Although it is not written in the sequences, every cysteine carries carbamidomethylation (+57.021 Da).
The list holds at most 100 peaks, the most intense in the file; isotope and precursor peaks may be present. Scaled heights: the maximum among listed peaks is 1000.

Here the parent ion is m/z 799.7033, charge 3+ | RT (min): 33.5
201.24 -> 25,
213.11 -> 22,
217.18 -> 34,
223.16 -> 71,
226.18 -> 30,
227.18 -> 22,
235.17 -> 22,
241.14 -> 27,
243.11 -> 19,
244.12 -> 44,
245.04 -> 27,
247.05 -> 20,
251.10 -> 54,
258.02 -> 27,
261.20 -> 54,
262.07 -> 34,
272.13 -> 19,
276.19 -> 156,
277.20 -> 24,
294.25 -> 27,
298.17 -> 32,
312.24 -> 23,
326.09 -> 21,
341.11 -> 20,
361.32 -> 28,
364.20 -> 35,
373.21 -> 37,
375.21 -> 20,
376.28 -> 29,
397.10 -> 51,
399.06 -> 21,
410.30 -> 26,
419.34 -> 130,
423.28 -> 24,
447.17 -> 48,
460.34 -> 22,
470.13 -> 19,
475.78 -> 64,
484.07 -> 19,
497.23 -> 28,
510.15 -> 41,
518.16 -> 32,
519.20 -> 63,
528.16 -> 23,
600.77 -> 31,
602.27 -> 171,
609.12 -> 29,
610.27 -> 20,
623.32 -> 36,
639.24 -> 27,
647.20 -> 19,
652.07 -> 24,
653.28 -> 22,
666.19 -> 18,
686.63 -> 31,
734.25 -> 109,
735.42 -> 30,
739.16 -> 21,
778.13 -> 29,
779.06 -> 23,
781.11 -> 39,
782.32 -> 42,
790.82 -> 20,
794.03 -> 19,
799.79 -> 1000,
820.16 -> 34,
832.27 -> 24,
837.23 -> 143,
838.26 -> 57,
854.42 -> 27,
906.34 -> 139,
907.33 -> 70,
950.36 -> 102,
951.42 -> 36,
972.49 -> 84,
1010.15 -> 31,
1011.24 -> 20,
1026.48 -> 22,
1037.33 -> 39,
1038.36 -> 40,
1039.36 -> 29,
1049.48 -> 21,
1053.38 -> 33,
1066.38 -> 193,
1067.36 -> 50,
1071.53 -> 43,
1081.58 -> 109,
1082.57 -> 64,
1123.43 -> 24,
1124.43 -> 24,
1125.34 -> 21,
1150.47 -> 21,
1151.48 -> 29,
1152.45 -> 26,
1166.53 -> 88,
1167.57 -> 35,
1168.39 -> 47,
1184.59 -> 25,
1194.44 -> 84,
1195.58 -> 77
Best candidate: RHEAEVDLMIHCGDSELETR
Match probability: 0.99
Chemical formula: C97H157N31O36S2
Monoisotopic mass: 2396.0849 Da
Precursor error: +1.3 ppm
Bond coverage: 12 of 19
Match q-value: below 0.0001
Precursor neutral mass: 2396.088 Da
Ions assigned: 276.19 is y2, 312.24 is b5 2+, 419.34 is b7 2+, 423.28 is b3, 475.78 is b8 2+, 518.16 is y4, 602.27 is y10 2+, 623.32 is b5, 647.20 is y5, 666.19 is b11 2+, 734.25 is y6, 735.42 is y6 13C, 781.11 is y13 2+, 837.23 is b7, 906.34 is y8, 907.33 is y8 13C, 950.36 is b8, 951.42 is b8 13C, 1066.38 is y9, 1067.36 is y9 13C, 1081.58 is b9, 1082.57 is b9 13C, 1194.44 is b10, 1195.58 is b10 13C

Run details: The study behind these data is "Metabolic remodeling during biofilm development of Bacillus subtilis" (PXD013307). The sample is from Bacillus subtilis subsp. subtilis NCIB 3610 = ATCC 6051 = DSM 10. The sample: strain: NCIB 3610; material: pellicle biofilm cells; time: 32 h. Cleavage enzyme: trypsin. Peptide fragmentation: HCD. Fragments were measured at unit resolution, so match them within 0.5 m/z.